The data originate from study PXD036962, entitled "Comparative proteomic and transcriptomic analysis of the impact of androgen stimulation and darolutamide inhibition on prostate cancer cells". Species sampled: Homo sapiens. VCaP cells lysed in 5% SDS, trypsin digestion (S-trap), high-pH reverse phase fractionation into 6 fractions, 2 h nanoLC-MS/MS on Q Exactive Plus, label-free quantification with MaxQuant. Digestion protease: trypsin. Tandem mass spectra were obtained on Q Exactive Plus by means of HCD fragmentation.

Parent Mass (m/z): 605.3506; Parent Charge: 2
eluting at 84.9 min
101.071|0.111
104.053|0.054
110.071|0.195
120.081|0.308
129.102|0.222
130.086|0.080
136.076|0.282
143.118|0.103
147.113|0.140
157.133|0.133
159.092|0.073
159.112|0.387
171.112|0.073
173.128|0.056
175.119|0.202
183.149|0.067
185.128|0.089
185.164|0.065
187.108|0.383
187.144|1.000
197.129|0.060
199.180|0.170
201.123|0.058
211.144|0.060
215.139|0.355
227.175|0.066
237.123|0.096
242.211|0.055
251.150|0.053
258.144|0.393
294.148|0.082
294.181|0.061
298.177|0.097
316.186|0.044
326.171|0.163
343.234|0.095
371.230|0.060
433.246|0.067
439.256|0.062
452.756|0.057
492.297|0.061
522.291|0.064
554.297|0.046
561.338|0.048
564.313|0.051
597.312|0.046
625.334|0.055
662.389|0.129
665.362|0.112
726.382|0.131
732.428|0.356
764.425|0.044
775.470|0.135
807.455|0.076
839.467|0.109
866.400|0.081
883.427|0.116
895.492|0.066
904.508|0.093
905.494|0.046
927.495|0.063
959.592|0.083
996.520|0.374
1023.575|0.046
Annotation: 147.113 y1 +K, 294.148 y2 +M(+15.99), 554.297 y4 +FL, 625.334 y5 +A, 726.382 y6 +T, 839.467 y7 +I, 1023.575 y9 +AI, 187.108 b2 +SV, 258.144 b3 +A, 371.230 b4 +I, 129.102 y1-H2O, 130.086 y1-NH3, 561.338 y5-CH4SO, 662.389 y6-CH4SO, 775.470 y7-CH4SO, 959.592 y9-CH4SO, 159.112 a2, 343.234 a4, 433.246 int. ITAF, 104.053 immonium M, 120.081 immonium F
Best hit: SVAIITAFLM(+15.99)K
ID confidence: 99%
Alternatives: nothing close
PTMs: oxidation on M10; Chemical formula: C56H96N12O15S; Calculated monoisotopic mass: 1208.6839 Da; Matched intensity: 35%; Bond coverage: 8 of 10; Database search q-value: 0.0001; Protein match: Dual specificity protein phosphatase 12 (DUSP12, Q9UNI6); Species: Homo sapiens; Neutral mass: 1208.687 Da; Stretches of unproven order: S1-V2, F8-L9